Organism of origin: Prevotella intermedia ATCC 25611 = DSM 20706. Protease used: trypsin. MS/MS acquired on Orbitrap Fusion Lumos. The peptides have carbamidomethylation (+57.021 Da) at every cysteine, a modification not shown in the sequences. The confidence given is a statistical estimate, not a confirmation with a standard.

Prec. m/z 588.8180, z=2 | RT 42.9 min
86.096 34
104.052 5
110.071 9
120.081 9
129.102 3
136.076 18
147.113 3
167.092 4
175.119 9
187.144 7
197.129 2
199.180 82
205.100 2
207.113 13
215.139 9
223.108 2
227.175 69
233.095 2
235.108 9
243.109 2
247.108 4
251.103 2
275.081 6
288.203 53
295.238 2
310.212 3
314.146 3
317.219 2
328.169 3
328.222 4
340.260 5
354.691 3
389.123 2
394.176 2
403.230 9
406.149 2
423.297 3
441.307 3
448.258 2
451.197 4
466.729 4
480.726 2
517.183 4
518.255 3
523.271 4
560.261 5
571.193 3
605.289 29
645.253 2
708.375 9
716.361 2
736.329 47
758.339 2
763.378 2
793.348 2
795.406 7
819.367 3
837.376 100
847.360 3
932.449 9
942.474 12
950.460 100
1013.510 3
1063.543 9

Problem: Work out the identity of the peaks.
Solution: 175.119 = y(1) +R, 288.203 = y(2) +I, 403.230 = y(3) +D, 518.255 = y(4) +D, 605.289 = y(5) +S, 736.329 = y(6) +M, 837.376 = y(7) +T, 950.460 = y(8) +L, 1063.543 = y(9) +L, 227.175 = b(2) +LL, 340.260 = b(3) +L, 441.307 = b(4) +T, 819.367 = y(7)-18, 932.449 = y(8)-18, 466.729 = y(8)-18^2+, 523.271 = y(9)-18^2+, 423.297 = b(4)-18, 199.180 = a(2), 187.144 = internal-LT-28, 197.129 = internal-LT-18, 205.100 = internal-TM-28, 215.139 = internal-LT, 233.095 = internal-TM, 310.212 = internal-LLT-18, 328.222 = internal-LLT, 86.096 = immonium L/I, 104.052 = immonium M

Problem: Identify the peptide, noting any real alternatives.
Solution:
1. LLLTMSDDIR - 0.99
Probable second peptide in the scan: YAFSPYMGLK/2 at m/z 588.79, with 147.113 = y(1), 235.108 = b(2), 317.219 = y(3), 448.258 = y(4), 708.375 = y(6), 795.406 = y(7), 942.474 = y(8), 1013.510 = y(9)